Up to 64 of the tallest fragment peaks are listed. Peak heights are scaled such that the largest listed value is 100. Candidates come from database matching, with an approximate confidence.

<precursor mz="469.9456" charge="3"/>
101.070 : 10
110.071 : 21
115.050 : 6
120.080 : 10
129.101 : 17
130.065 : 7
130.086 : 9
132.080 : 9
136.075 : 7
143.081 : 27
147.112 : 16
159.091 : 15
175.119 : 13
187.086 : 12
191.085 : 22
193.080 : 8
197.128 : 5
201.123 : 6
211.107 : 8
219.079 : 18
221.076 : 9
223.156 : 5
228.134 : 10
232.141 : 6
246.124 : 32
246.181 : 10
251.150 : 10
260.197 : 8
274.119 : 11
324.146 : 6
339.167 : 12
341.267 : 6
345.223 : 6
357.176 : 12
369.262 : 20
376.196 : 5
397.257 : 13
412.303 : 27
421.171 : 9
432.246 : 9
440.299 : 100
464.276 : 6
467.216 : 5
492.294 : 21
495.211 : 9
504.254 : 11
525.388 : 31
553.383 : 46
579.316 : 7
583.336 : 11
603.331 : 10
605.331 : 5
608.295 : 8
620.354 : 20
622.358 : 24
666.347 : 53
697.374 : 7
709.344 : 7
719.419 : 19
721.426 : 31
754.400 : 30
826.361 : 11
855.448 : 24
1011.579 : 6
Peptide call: RLVALTGNWHLK
Estimated confidence: firm, 99%
Runners-up: none in contention
Mods: none
Theoretical neutral mass: 1406.8147 Da
Precursor error: +0.2 ppm
Cleavages seen: 9 of 11
Observed mass: 1406.815 Da
Order taken from the database: R1-V3
Matched peaks: y1+ (147.112) | y2+ (260.197) | y3+ (397.257) | y4+ (583.336) | y5+ (697.374) | y6+ (754.400) | y7+ (855.448) | b3+ (369.262) | b4+ (440.299) | b5+ (553.383) | b9+ (1011.579) | y1-H2O+ (129.101) | y1-NH3+ (130.086) | b11-H2O++ (622.358) | a3+ (341.267) | a4+ (412.303) | a5+ (525.388) | prec-NH3+++ (464.276) | int GNWH (495.211) | imm. H (110.071) | imm. W (159.091)

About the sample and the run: The sample was obtained from Toxoplasma gondii ME49. Recorded for this sample: strain: ME49; extract: in-gel tryptic digest. For digestion, trypsin was used. The instrument used was Orbitrap Eclipse.